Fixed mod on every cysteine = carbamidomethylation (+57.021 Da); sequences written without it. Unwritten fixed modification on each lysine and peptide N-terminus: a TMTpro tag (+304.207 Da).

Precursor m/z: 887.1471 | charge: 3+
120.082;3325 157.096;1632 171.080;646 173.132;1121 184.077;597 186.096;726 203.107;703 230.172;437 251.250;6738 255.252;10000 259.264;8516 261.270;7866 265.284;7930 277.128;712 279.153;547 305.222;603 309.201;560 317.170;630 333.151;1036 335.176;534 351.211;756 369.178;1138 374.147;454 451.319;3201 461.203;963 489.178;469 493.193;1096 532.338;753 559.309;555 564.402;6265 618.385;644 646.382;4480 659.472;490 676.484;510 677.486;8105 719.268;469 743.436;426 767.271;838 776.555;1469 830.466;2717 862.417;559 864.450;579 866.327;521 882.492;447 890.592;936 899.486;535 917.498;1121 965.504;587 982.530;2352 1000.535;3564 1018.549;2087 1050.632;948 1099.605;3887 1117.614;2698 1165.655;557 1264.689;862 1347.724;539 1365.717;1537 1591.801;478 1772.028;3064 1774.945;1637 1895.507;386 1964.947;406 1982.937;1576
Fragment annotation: Imm-F at 120.082, int CNV at 374.147, y1 at 451.319, int DCNV at 489.178, int FTED at 493.193, b2 at 532.338, y2 at 564.402, a3 at 618.385, b3 at 646.382, y3-H2O at 659.472, y3 at 677.486, b4 at 743.436, y4 at 776.555, b5 at 830.466, y5 at 890.592, b6-H2O at 899.486, b6 at 917.498, b7-H2O at 1000.535, b7 at 1018.549, y6 at 1050.632, b8-H2O at 1099.605, b8 at 1117.614, y7 at 1165.655, b9 at 1264.689, b10-H2O at 1347.724, b10 at 1365.717, b12-H2O at 1591.801, b15 at 1982.937
Peptide call: LNNPSSTVFTEDCNVLLK (confidence 99%)
Molecular formula: C104[13C]14H193N25[15N]4O37S
Calculated monoisotopic mass: 2658.4184 Da
Precursor mass error: +0.4 ppm
Matched intensity: 45%
Backbone bonds with an ion: 16 of 17
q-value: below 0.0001
Measured neutral mass: 2658.419 Da
Residues the ladder does not order: L1-N2

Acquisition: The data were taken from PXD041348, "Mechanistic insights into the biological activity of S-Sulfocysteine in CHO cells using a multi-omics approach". The sample comes from Cricetulus griseus. Sample details: run type: fraction series; strain: CHO-K1 GS; material: cells; extract: tryptic peptides, high pH reversed-phase fraction; fraction: fraction 3. The proteins had been digested by trypsin. Instrument for these spectra: timsTOF Pro.